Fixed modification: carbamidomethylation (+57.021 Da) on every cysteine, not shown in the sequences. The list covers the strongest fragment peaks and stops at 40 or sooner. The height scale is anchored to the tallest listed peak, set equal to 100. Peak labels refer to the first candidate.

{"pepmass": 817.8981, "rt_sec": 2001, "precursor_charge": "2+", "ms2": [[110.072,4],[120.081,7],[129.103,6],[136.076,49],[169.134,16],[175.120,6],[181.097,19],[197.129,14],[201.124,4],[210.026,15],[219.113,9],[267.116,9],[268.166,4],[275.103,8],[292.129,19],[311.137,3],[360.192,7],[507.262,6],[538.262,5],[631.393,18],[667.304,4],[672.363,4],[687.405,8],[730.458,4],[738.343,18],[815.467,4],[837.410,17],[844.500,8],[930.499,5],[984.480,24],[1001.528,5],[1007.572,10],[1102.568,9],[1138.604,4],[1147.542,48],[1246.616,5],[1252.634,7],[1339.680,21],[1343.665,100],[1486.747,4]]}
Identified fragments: 175.120 = y1 | 538.262 = y4 | 667.304 = y5 | 738.343 = y6 | 837.410 = y7 | 984.480 = y8 | 1147.542 = y9 | 1246.616 = y10 | 1343.665 = y11 | 292.129 = b2 | 275.103 = b2-NH3 | 169.134 = int PV-CO | 197.129 = int PV | 311.137 = int YF | 360.192 = int PVY | 507.262 = int PVYF | 120.081 = imm. F | 136.076 = imm. Y
Matches:
1) YQPVYFVAESFER 0.99
Mods: none; Elemental formula: C78H107N17O22; Error: +2.4 ppm; Intensity explained: 66%; Protein: phenylalanine 4-monooxygenase (ACA1_051550, L8GPS8); Species: Acanthamoeba castellanii; Observed mass: 1633.782 Da
Likely also present: ATLEQFYIGDLVTADGAPVKSEK [z=3] - 687.405 = y6 | 815.467 = y8 | 1001.528 = y10 | 1102.568 = y11

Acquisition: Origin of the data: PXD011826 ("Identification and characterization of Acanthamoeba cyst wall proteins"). Sample from Acanthamoeba castellanii str. Neff. Sample details: strain: Neff; material: purified mature cyst walls. Proteolysis: trypsin.